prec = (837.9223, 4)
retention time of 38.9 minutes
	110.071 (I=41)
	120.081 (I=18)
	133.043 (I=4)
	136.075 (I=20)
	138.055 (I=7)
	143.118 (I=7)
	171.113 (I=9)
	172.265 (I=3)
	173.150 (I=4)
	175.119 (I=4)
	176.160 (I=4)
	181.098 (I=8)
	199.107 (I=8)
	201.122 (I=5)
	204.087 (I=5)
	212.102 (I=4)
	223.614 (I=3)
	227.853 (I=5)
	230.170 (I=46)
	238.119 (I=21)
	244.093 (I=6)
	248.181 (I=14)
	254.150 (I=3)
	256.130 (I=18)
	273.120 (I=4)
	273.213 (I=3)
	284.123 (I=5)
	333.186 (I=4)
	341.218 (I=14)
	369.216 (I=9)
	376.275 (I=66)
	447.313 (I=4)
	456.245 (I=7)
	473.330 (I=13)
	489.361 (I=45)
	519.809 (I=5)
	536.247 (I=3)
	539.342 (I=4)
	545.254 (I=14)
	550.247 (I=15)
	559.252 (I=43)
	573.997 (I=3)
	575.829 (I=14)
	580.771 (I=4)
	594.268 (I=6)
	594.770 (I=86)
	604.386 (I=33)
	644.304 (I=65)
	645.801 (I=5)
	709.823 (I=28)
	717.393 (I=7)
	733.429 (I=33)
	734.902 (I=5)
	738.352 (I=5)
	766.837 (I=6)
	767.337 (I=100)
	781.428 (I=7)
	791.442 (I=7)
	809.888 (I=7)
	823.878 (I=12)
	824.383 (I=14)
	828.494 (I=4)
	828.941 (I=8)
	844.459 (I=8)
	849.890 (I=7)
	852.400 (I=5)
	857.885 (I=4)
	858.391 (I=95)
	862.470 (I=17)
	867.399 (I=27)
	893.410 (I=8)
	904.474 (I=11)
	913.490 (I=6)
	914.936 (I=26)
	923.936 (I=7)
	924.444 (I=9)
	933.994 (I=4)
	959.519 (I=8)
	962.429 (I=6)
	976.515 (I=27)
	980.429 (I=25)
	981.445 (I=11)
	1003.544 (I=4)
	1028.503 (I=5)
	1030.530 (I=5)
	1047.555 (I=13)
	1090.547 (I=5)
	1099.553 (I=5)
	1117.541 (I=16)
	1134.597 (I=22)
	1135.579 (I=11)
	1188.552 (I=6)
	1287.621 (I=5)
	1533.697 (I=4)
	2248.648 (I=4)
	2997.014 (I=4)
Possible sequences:
1. [TMT6plex]-EESSSGSSHAVMDISLPTGISANEEDLK[TMT6plex] [0.99]
Bonds covered: 18 of 27; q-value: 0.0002; Source protein: Complement C5 (C5, P01031); Position in protein: 1413-1440; Protein's organism: Homo sapiens; Measured neutral mass: 3347.660 Da; Residues whose order the peaks leave open: E1-S7, P17-I20
Marked peaks:
- y1, 376.275
- y2, 489.361
- y3, 604.386
- y4, 733.429
- y5, 862.470
- y6, 976.515
- y7, 1047.555
- y8, 1134.597
- b7, 893.410
- b8, 980.429
- b9++, 559.252
- b10++, 594.770
- b11++, 644.304
- b12++, 709.823
- b13++, 767.337
- b14++, 823.878
- b15++, 867.399
- b16++, 923.936
- y5-H2O, 844.459
- y7-NH3, 1030.530
- b8-H2O, 962.429
- b9-H2O++, 550.247
- b15-H2O++, 858.391
- b16-H2O++, 914.936
- int AV-CO, 143.118
- int AV, 171.113
- int PT-H2O, 181.098
- int PT, 199.107
- int IS, 201.122
- int PTG-H2O, 238.119
- int NE, 244.093
- int PTG, 256.130
- int SAN, 273.120
- int LPTG, 369.216
- int PTGIS, 456.245
- imm. H, 110.071
- intact tag, 230.170
- b14++ M+1, 824.383
- b16++ M+1, 924.444

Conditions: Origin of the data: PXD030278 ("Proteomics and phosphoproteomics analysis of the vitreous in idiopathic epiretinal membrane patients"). The sample derives from Homo sapiens. Conditions of this sample: material: vitreous humor. Proteins were cut into peptides with trypsin. How were the spectra acquired? On Orbitrap Exploris 480, using HCD.